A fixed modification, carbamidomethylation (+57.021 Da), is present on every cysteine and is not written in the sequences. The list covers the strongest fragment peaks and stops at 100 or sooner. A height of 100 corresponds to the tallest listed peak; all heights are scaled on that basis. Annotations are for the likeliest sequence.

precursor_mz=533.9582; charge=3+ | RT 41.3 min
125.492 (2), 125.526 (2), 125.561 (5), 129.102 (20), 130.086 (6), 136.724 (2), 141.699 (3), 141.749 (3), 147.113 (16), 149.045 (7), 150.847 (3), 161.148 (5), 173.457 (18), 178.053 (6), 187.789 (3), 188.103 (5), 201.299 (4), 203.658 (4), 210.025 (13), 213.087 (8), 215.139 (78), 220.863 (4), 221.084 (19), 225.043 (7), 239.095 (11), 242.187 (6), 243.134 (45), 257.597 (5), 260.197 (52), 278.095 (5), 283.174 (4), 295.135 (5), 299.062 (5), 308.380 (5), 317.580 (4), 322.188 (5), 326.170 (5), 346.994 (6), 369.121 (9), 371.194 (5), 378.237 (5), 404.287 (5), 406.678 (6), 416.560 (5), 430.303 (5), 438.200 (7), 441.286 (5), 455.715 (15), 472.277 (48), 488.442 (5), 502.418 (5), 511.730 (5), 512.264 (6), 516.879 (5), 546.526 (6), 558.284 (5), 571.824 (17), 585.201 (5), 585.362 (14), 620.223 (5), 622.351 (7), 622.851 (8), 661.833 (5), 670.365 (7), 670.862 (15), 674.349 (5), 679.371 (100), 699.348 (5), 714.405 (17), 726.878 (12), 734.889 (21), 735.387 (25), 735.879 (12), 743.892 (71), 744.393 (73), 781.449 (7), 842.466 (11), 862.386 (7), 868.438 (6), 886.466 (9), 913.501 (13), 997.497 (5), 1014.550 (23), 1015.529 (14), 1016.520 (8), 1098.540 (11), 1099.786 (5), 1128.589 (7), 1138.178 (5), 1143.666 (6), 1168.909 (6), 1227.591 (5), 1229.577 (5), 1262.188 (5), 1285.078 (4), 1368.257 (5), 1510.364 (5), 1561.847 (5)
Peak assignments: 147.113: y1 +K; 260.197: y2 +L; 472.277: y4 +PD; 585.362: y5 +L; 714.405: y6 +E; 842.466: y7 +Q; 913.501: y8 +A; 1014.550: y9 +T; 571.824: y10²⁺ +K; 622.351: y11²⁺ +T; 679.371: y12²⁺ +N; 743.892: y13²⁺ +E; 243.134: b2 +IE; 886.466: b8; 1128.589: b10 +EL; 129.102: y1-H2O; 130.086: y1-NH3; 242.187: y2-H2O; 670.365: y12-H2O²⁺; 670.862: y12-NH3²⁺; 734.889: y13-H2O²⁺; 371.194: b7-NH3²⁺; 997.497: b9-H2O; 661.833: b12-H2O²⁺; 215.139: a2; 213.087: int(PD); 326.170: int(LPD); 622.851: y11²⁺ isotope; 735.387: y13-H2O²⁺ isotope; 744.393: y13²⁺ isotope
Potential peptides:
1. IENTKTAQELPDLK, confident
Modifications: none; Molecular formula: C69H118N18O25; Intensity explained: 64%; Cleavages seen: 12 of 13; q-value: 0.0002; Observed mass: 1598.853 Da; Stretches of unproven order: P11-D12

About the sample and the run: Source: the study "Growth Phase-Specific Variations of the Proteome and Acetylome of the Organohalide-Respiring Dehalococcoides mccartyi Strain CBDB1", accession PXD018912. The biological source of the sample is Dehalococcoides mccartyi CBDB1. Recorded for this sample: strain: CBDB1; material: cells; medium: carbonate-buffered synthetic medium with acetate, hydrogen and 1,2,3-trichlorobenzene. The proteins had been digested by trypsin.